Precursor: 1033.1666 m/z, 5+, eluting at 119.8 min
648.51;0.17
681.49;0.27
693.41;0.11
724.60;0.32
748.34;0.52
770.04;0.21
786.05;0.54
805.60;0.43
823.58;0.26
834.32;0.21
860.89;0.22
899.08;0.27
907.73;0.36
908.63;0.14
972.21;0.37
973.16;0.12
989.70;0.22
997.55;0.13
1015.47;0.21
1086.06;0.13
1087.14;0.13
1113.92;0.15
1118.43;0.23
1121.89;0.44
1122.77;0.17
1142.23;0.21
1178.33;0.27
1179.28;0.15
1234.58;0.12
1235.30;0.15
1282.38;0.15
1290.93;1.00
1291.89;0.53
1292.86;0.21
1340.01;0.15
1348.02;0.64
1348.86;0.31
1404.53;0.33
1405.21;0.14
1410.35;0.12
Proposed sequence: (tmtpro)-LNLIHSEISNLAGFEVEAIINPTNADIDLK(tmtpro)DDLGNTLEK(tmtpro) (90%)
Chemical formula: C210[13C]21H377N51[15N]6O74; Mass error: -1.0 ppm; Intensity explained: 43%; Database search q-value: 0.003; Source protein: Isoform 2 of Core histone macro-H2A.1 (MACROH2A1, O75367-1); Precursor neutral mass: 5160.797 Da; Residues whose order the peaks leave open: L1-L11, V16-E17, P22-T36, L37-K39
Fragment ions: 1290.93: y18++, 1348.02: y19++, 1121.89: b18++, 805.60: b12++, 972.21: b15++, 907.73: b14++, 1404.53: y20++, 1178.33: b19++, 770.04: b11++, 834.32: b13++, 1086.06: b17++, 1234.58: b20++, 693.41: y3+

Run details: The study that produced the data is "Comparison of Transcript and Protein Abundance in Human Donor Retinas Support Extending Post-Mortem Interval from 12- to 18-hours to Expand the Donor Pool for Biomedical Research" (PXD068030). The sample comes from Homo sapiens. Conditions of this sample: material: retina (macular punch inferior to fovea); mixed in multiplex: post-mortem interval 12 h and 18 h, 7 donors; fraction: high pH fraction 31% acetonitrile. Enzyme: trypsin. The instrument in this experiment was Orbitrap Eclipse; ions were fragmented by CID. The fragment scans are low resolution (about ±0.5 m/z).